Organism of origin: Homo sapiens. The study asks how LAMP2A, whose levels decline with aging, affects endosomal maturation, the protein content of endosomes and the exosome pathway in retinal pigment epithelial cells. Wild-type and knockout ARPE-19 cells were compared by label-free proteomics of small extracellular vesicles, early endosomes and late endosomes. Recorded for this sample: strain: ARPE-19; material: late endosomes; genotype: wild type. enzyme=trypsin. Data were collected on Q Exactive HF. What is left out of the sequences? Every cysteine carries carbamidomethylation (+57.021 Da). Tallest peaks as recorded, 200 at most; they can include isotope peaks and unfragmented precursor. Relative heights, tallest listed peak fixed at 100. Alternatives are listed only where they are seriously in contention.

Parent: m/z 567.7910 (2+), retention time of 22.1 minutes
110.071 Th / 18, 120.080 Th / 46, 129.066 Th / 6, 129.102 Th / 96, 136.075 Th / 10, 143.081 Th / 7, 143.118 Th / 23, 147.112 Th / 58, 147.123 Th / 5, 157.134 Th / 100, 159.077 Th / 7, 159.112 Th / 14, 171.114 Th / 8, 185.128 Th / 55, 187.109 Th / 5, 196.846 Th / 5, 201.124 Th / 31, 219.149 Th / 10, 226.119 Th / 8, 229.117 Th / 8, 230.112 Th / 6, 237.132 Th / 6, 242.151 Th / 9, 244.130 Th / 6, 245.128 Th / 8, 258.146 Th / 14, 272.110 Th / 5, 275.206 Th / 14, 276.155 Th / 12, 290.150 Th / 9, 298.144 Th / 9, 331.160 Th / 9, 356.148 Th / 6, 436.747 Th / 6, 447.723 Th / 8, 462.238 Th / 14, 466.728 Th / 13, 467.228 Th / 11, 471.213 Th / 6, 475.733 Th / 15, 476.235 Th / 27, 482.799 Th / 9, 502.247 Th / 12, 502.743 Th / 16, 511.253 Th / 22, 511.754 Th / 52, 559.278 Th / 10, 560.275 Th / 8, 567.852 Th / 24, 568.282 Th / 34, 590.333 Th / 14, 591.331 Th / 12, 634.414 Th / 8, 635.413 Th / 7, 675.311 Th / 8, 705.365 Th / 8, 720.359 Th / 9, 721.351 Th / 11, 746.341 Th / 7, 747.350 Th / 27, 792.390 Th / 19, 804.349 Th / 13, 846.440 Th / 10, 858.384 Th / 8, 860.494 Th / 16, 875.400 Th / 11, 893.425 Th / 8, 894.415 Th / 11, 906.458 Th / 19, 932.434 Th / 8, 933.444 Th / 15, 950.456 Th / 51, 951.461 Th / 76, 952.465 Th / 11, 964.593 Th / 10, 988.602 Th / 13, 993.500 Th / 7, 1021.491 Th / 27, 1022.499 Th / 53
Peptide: IAGTSDKWEK (confidence 99%)
Modified residues: none
Molecular formula: C50H79N13O17
Error: -3.7 ppm
Bonds covered: 9 of 9
Observed mass: 1133.567 Da
Assignments: 129.102: y1-H2O, 147.112: y1, 157.134: a2, 185.128: b2, 230.112: internal AGT, 242.151: b3, 258.146: y2-H2O, 276.155: y2, 331.160: internal SDK, 462.238: y3, 466.728: y8-H2O²⁺, 467.228: y8-H2O²⁺ iso1, 475.733: y8²⁺, 502.247: y9-H2O²⁺, 502.743: y9-NH3²⁺, 511.253: y9²⁺, 559.278: precursor-NH3²⁺, 590.333: y4, 705.365: y5, 792.390: y6, 893.425: y7, 932.434: y8-H2O, 933.444: y8-NH3, 950.456: y8, 1021.491: y9